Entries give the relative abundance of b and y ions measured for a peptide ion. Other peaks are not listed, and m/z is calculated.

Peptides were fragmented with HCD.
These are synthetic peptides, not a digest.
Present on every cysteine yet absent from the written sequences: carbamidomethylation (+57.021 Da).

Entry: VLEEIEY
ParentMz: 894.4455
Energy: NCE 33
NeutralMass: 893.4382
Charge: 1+
mass: [182.081, 213.160, 311.124, 342.202, 424.208, 471.245, 584.329, 713.372]
abundance: [6, 89, 6, 75, 5, 100, 10, 3]
ion: ["y1+", "b2+", "y2+", "b3+", "y3+", "b4+", "b5+", "b6+"]

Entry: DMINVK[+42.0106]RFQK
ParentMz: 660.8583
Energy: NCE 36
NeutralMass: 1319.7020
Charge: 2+
mass: [147.113, 247.075, 275.171, 360.159, 422.240, 424.261, 450.242, 474.202, 481.283, 537.825, 573.270, 578.341, 603.345, 748.446, 847.515, 899.477, 961.558, 1046.545, 1074.642, 1174.604]
abundance: [11, 86, 3, 15, 5, 6, 4, 8, 18, 14, 4, 18, 5, 45, 33, 8, 100, 4, 25, 4]
ion: ["y1+", "b2+", "y2+", "b3+", "y3+", "y6++", "b7++", "b4+", "y7++", "y8++", "b5+", "y4+", "y9++", "y5+", "y6+", "b7+", "y7+", "b8+", "y8+", "b9+"]

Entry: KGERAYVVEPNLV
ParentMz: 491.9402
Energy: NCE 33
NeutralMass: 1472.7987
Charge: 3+
mass: [118.086, 231.170, 353.188, 402.722, 442.266, 452.256, 471.267, 516.777, 542.305, 565.304, 622.325, 678.867, 705.368, 804.436, 903.505, 1032.547]
abundance: [47, 23, 5, 37, 2, 54, 3, 100, 2, 41, 36, 4, 4, 14, 15, 36]
ion: ["y1+", "y2+", "b6++", "b7++", "y4+", "b8++", "b4+", "b9++", "b5+", "b10++", "b11++", "b12++", "b6+", "b7+", "b8+", "b9+"]

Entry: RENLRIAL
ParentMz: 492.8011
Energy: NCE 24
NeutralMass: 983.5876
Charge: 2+
mass: [132.102, 203.139, 286.151, 316.223, 335.193, 391.735, 400.194, 427.254, 699.451, 828.494]
abundance: [46, 44, 22, 9, 100, 39, 12, 99, 23, 25]
ion: ["y1+", "y2+", "b2+", "y3+", "b5++", "b6++", "b3+", "b7++", "y6+", "y7+"]

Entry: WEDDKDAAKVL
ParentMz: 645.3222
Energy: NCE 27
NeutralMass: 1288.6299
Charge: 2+
mass: [132.102, 231.170, 316.129, 359.265, 430.302, 487.761, 501.340, 530.241, 546.183, 552.283, 579.775, 616.366, 674.278, 789.305, 859.488, 860.342, 931.379, 974.515, 1059.474, 1103.558]
abundance: [3, 25, 22, 6, 2, 6, 4, 37, 5, 4, 100, 6, 3, 8, 6, 8, 32, 26, 29, 10]
ion: ["y1+", "y2+", "b2+", "y3+", "y4+", "y9++", "y5+", "b9++", "b4+", "y10++", "b10++", "y6+", "b5+", "b6+", "y8+", "b7+", "b8+", "y9+", "b9+", "y10+"]

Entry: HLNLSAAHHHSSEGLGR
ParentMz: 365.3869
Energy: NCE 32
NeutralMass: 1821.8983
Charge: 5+
mass: [175.119, 232.140, 251.150, 345.224, 365.193, 402.246, 478.277, 490.239, 531.289, 594.287, 618.321, 705.353, 707.383, 842.411, 844.442, 979.470]
abundance: [36, 100, 91, 9, 71, 24, 10, 5, 9, 3, 16, 14, 7, 7, 9, 3]
ion: ["y1+", "y2+", "b2+", "y3+", "b3+", "y4+", "b4+", "y9++", "y5+", "y11++", "y6+", "y7+", "b7+", "y8+", "b8+", "y9+"]

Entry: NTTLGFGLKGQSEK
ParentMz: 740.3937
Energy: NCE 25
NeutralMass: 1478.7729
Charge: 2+
mass: [216.098, 548.267, 632.848, 846.468, 993.536, 1050.558, 1163.642]
abundance: [50, 50, 75, 50, 25, 100, 50]
ion: ["b2+", "y5+", "y12++", "y8+", "y9+", "y10+", "y11+"]

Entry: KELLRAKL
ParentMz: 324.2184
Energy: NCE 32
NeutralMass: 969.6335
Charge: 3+
mass: [132.102, 244.171, 258.145, 260.197, 300.713, 320.711, 331.234, 357.255, 371.229, 421.777, 487.335, 600.419, 711.451, 713.503]
abundance: [32, 2, 2, 12, 5, 3, 6, 12, 2, 8, 35, 100, 49, 16]
ion: ["y1+", "y4++", "b2+", "y2+", "y5++", "b5++", "y3+", "y6++", "b3+", "y7++", "y4+", "y5+", "b6+", "y6+"]

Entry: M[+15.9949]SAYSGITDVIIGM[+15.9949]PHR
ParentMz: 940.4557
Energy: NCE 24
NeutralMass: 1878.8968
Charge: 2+
mass: [175.119, 306.112, 409.231, 469.175, 556.207, 556.266, 613.229, 613.287, 662.856, 706.372, 726.313, 726.372, 787.903, 823.422, 827.360, 839.456, 938.524, 942.387, 1041.456, 1053.551, 1154.599, 1324.704, 1411.736, 1471.681, 1574.800, 1645.837, 1705.792]
abundance: [15, 40, 46, 26, 9, 11, 10, 74, 7, 8, 21, 52, 18, 18, 5, 49, 32, 15, 21, 28, 100, 59, 76, 9, 33, 6, 9]
ion: ["y1+", "b3+", "y3+", "b4+", "b5+", "y4+", "b6+", "y5+", "y12++", "y13++", "b7+", "y6+", "y14++", "y15++", "b8+", "y7+", "y8+", "b9+", "b10+", "y9+", "y10+", "y12+", "y13+", "b14+", "y14+", "y15+", "b16+"]

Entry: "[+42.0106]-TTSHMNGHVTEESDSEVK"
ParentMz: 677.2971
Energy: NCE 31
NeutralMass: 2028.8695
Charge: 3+
mass: [147.113, 245.113, 246.181, 289.145, 375.224, 386.158, 454.688, 462.256, 469.204, 504.222, 554.746, 577.283, 600.245, 619.267, 630.291, 664.315, 683.788, 714.288, 771.309, 781.344, 784.818, 793.357, 849.873, 892.855, 893.389, 908.368, 922.400, 1023.448, 1122.516]
abundance: [35, 12, 37, 9, 4, 48, 68, 25, 18, 15, 5, 100, 9, 12, 9, 13, 13, 7, 44, 11, 12, 17, 7, 6, 9, 24, 21, 71, 20]
ion: ["y1+", "b2+", "y2+", "y5++", "y3+", "b7++", "b8++", "y4+", "b4+", "b9++", "b10++", "y5+", "b5+", "b11++", "y11++", "y6+", "b12++", "b6+", "b7+", "y14++", "b14++", "y7+", "y15++", "b16++", "y16++", "b8+", "y8+", "y9+", "y10+"]

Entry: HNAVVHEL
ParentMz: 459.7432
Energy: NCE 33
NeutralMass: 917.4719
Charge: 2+
mass: [132.102, 252.109, 261.145, 323.146, 329.675, 394.196, 398.203, 422.215, 497.272, 521.283, 596.340, 658.342, 667.377, 781.420]
abundance: [5, 28, 3, 15, 56, 22, 36, 40, 8, 100, 3, 9, 6, 10]
ion: ["y1+", "b2+", "y2+", "b3+", "b6++", "b7++", "y3+", "b4+", "y4+", "b5+", "y5+", "b6+", "y6+", "y7+"]

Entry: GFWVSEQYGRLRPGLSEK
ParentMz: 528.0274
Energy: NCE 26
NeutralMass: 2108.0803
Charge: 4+
mass: [147.113, 205.097, 391.176, 468.597, 490.245, 511.611, 528.320, 540.622, 573.644, 635.671, 702.391, 766.913, 810.429, 859.963]
abundance: [3, 8, 11, 2, 2, 6, 11, 85, 93, 100, 1, 1, 16, 3]
ion: ["y1+", "b2+", "b3+", "y12+++", "b4+", "y13+++", "y9++", "y14+++", "y15+++", "y16+++", "y12++", "y13++", "y14++", "y15++"]

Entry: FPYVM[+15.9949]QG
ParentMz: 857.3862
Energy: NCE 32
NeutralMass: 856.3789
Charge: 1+
mass: [204.098, 245.128, 351.133, 408.192, 450.202, 507.260, 654.296, 710.318, 782.354]
abundance: [23, 64, 60, 100, 12, 51, 22, 25, 7]
ion: ["y2+", "b2+", "y3+", "b3+", "y4+", "b4+", "b5+", "y6+", "b6+"]